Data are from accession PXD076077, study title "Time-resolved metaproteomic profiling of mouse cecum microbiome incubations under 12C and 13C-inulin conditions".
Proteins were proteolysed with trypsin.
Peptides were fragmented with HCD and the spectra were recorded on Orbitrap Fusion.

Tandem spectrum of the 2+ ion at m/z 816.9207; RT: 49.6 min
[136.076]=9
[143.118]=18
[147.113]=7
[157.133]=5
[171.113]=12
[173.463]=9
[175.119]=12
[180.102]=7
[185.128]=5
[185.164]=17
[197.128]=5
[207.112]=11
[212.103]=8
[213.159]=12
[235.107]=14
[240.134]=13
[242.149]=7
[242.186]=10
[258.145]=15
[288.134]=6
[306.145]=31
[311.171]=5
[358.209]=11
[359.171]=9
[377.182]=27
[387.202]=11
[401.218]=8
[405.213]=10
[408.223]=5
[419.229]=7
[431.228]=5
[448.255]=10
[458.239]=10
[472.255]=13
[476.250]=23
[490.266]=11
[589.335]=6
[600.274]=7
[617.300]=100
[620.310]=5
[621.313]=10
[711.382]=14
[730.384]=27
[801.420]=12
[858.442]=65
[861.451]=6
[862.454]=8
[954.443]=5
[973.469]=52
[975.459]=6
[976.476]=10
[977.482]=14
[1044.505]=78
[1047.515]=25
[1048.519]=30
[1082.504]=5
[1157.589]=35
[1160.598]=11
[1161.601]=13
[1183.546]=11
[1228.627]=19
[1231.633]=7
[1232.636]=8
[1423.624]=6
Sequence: AVSFAIADGALPSNSGR - near certain, 99%
Modifications: none
Formula: C70H113N21O24
Mass error: +0.1 ppm
Cleavages seen: 11 of 16
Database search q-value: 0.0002
Observed mass: 1631.827 Da
Residues whose order the peaks leave open: A1-V2, P12-G16
Peak labels:
[136.076]=9 = ?
[143.118]=18 = a2+
[147.113]=7 = ?
[157.133]=5 = internal AI-CO
[171.113]=12 = b2+
[173.463]=9 = ?
[175.119]=12 = y1+
[180.102]=7 = ?
[185.128]=5 = internal AI
[185.164]=17 = ?
[197.128]=5 = ?
[207.112]=11 = internal SF-CO
[212.103]=8 = ?
[213.159]=12 = ?
[235.107]=14 = internal SF
[240.134]=13 = b3-H2O+
[242.149]=7 = internal GAL
[242.186]=10 = ?
[258.145]=15 = b3+
[288.134]=6 = internal SFA-H2O
[306.145]=31 = internal SFA
[311.171]=5 = ?
[358.209]=11 = ?
[359.171]=9 = ?
[377.182]=27 = ?
[387.202]=11 = b4-H2O+
[401.218]=8 = y8++
[405.213]=10 = b4+
[408.223]=5 = ?
[419.229]=7 = internal SFAI
[431.228]=5 = ?
[448.255]=10 = a5+
[458.239]=10 = b5-H2O+
[472.255]=13 = ?
[476.250]=23 = b5+
[490.266]=11 = ?
[589.335]=6 = b6+
[600.274]=7 = y6-NH3+
[617.300]=100 = y6+
[620.310]=5 = ?
[621.313]=10 = ?
[711.382]=14 = ?
[730.384]=27 = y7+
[801.420]=12 = y8+
[858.442]=65 = y9+
[861.451]=6 = ?
[862.454]=8 = ?
[954.443]=5 = ?
[973.469]=52 = y10+
[975.459]=6 = ?
[976.476]=10 = ?
[977.482]=14 = ?
[1044.505]=78 = y11+
[1047.515]=25 = ?
[1048.519]=30 = ?
[1082.504]=5 = ?
[1157.589]=35 = y12+
[1160.598]=11 = ?
[1161.601]=13 = ?
[1183.546]=11 = ?
[1228.627]=19 = y13+
[1231.633]=7 = ?
[1232.636]=8 = ?
[1423.624]=6 = ?